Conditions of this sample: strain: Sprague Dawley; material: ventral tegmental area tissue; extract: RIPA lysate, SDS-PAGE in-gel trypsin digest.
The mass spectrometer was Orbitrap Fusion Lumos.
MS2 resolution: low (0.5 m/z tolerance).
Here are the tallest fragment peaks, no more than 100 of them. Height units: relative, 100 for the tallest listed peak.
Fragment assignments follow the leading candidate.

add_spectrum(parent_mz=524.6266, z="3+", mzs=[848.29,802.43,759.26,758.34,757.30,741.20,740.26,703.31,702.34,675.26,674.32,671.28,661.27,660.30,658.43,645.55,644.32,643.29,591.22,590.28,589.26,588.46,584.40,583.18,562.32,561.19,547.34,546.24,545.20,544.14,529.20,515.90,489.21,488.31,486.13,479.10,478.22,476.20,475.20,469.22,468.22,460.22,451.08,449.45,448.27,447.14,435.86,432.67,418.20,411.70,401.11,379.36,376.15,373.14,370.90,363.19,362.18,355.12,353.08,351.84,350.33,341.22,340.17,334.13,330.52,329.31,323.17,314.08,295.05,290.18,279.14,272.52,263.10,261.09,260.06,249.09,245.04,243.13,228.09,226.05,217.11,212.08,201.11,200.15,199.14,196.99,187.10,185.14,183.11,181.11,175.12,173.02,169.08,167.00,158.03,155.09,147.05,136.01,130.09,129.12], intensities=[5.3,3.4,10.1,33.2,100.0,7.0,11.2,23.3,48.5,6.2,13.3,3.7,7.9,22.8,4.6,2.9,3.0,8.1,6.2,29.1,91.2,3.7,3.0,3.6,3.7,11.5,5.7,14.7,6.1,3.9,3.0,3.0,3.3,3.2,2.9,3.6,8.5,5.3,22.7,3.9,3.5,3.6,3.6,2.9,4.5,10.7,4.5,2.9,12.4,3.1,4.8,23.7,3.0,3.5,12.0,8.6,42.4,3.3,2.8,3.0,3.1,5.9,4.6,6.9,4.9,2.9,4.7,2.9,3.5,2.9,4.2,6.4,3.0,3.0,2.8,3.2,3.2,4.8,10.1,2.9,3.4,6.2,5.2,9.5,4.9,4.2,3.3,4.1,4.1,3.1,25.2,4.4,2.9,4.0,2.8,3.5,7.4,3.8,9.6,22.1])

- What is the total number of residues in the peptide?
  Number of residues: 13.

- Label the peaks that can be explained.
  y1 (175.12) | y2 (290.18) | a3 (334.13) | b3 (362.18) | b3 isotope (363.19) | y6++ (379.36) | y3 (418.20) | b4 (475.20) | b4 isotope (476.20) | y4 (546.24) | y4 isotope (547.34) | b5 (589.26) | b5 isotope (590.28) | y5-NH3 (643.29) | y5-NH3 isotope (644.32) | y5 (660.30) | y5 isotope (661.27) | y11++ (674.32) | b6 (702.34) | b6 isotope (703.31) | y6 (757.30) | y6 isotope (758.34)

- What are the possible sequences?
  (-h2o)-ELHINLIPNKQDR
Certainty: 99%

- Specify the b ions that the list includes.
  b3, b4, b5 and b6.

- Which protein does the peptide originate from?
  Heat shock protein HSP 90-alpha (Hsp90aa1, P82995), residues 75 to 87.

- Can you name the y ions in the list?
  y1, y2, y3, y4, y5, y6 and y11.